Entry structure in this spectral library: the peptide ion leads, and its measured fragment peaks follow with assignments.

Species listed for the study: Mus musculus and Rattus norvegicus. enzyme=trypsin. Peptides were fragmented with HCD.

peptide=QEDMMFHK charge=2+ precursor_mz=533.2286
101.071(27) "a1"
102.055(15) "Imm-E"
104.053(13) "Imm-M"
110.071(86) "Imm-H"
115.087(15)
120.081(14) "Imm-F"
129.102(100) "y1-H2O"
130.086(26) "y1-NH3"
136.075(36)
143.081(13)
147.112(40) "y1"
173.128(38)
175.119(44)
187.144(49)
195.075(15)
201.123(15)
213.086(13)
215.138(12)
241.080(14) "b2-NH3"
251.150(14)
266.160(15) "y2-H2O"
284.172(22) "y2"
285.134(12)
333.188(11)
338.182(18)
356.110(16) "b3-NH3"
411.150(14)
431.239(15) "y3"
524.223(24) "precursor-H2O(2+)"
524.718(18) "precursor-NH3(2+)"
548.282(12)
562.280(21) "y4"
611.274(12)
680.340(21)
726.304(12)
795.387(14)
808.344(13) "y6"
825.369(30)
864.437(26)
938.456(22)
Conf.: very high, 99%

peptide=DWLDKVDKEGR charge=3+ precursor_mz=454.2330
102.055(25) "Imm-E"
104.053(37)
110.071(16)
120.081(55)
122.072(28)
129.102(100)
130.065(19)
132.080(29)
136.075(17)
143.045(33)
147.112(21)
157.133(16)
159.091(24) "Imm-W"
175.119(24) "y1"
187.086(16)
201.087(17)
226.118(22)
232.140(24) "y2"
244.129(23) "internal DK"
261.155(15)
274.118(98) "a2"
278.124(28)
284.101(23) "b2-H2O"
302.112(29) "b2"
348.187(29)
349.158(39)
361.182(16) "y3"
416.236(44) "y7(2+)"
419.225(40)
468.232(24)
473.750(46) "y8(2+)"
489.274(35) "y4"
496.229(49)
530.291(87) "y9(2+)"
532.309(26)
604.302(56) "y5"
628.270(17)
661.351(15)
703.369(42) "y6"
733.393(15)
Conf.: very high, 99%